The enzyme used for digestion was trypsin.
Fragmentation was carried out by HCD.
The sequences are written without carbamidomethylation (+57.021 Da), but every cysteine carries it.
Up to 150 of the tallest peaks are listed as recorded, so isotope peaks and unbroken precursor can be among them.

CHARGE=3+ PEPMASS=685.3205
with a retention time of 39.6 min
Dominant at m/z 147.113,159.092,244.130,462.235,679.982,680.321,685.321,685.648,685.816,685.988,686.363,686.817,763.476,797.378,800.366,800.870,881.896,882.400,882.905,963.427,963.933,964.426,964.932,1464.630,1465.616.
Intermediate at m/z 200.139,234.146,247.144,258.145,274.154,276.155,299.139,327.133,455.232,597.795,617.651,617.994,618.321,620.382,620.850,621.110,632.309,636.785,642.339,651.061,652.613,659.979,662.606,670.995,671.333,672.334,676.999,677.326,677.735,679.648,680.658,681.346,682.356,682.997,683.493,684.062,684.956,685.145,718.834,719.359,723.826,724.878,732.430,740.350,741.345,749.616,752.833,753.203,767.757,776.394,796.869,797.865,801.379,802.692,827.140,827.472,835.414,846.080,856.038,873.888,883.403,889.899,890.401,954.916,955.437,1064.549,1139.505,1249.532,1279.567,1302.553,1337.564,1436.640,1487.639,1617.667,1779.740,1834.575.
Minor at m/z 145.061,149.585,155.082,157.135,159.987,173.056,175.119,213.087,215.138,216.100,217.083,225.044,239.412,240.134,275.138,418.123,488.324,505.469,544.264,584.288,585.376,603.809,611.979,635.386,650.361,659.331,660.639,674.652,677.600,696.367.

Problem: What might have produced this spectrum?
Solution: KYYYNCRTEVSQWEK, high

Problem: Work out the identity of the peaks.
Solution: 147.113 is y1, 276.155 is y2, 462.235 is y3, 677.326 is y5, 776.394 is y6, 718.834 is y11++, 800.366 is y12++, 881.896 is y13++, 963.427 is y14++, 455.232 is b3, 796.869 is b12++, 889.899 is b13++, 258.145 is y2-H2O, 954.916 is y14-NH3++, 274.154 is b2-H2O, 275.138 is b2-NH3, 723.826 is b11-H2O++, 679.648 is prec-NH3+++, 685.321 is prec+++, 159.092 is imm W, 679.982 is prec-NH3+++ M+1, 680.321 is prec-NH3+++ M+2, 680.658 is prec-NH3+++ M+3, 800.870 is y12++ M+1, 801.379 is y12++ M+2, 882.400 is y13++ M+1, 882.905 is y13++ M+2, 883.403 is y13++ M+3, 890.401 is b13++ M+1, 963.933 is y14++ M+1, 964.426 is y14++ M+2, 964.932 is y14++ M+3

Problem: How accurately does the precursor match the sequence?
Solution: Compared with the calculated m/z (685.3194), the error amounts to +1.6 ppm.

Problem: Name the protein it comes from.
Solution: WW domain-containing adapter protein with coiled-coil (WAC, Q9BTA9), residues 145 to 159.

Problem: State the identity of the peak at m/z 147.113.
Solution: m/z 147.113 corresponds to y1, i.e. the last residue (K), charge 1+.

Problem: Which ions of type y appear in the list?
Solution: y1, y2, y3, y5, y6, y11, y12, y13 and y14.